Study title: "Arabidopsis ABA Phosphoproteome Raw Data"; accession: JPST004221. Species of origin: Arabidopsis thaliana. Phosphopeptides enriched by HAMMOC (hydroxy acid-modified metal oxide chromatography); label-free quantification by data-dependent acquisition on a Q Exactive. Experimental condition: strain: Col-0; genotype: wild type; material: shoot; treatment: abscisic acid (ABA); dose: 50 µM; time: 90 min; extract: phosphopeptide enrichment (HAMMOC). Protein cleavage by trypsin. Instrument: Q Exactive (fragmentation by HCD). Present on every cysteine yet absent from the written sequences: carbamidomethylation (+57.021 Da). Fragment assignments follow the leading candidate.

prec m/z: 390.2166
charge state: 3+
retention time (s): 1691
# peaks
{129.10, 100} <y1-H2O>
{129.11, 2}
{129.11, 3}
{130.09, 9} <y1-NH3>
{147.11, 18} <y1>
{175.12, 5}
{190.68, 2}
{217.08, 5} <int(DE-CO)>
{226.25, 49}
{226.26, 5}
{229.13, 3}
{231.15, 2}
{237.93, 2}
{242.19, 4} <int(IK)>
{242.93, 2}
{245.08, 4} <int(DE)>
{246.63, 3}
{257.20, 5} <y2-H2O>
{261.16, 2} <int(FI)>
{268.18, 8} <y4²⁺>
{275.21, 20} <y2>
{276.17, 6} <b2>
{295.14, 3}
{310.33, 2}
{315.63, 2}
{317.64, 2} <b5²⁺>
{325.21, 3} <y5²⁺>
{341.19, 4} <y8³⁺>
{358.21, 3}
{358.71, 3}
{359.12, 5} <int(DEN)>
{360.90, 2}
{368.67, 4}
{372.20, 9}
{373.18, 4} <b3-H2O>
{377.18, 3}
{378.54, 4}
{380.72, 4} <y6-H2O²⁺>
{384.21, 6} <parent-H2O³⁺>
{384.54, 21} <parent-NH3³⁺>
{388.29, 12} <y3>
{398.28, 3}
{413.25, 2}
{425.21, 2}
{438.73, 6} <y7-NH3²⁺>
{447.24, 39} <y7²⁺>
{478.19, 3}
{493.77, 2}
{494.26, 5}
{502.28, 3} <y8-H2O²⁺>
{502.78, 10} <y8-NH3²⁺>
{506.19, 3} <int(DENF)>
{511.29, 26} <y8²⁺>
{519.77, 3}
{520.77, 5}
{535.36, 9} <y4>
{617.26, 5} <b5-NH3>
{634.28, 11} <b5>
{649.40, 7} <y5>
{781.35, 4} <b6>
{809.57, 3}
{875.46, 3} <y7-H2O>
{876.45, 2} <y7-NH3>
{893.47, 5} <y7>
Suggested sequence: FKDENFIKK
Probability correct: 99%
Calculated monoisotopic mass: 1167.6288 Da
Measured neutral mass: 1167.628 Da
Order not shown by the fragments: D3-E4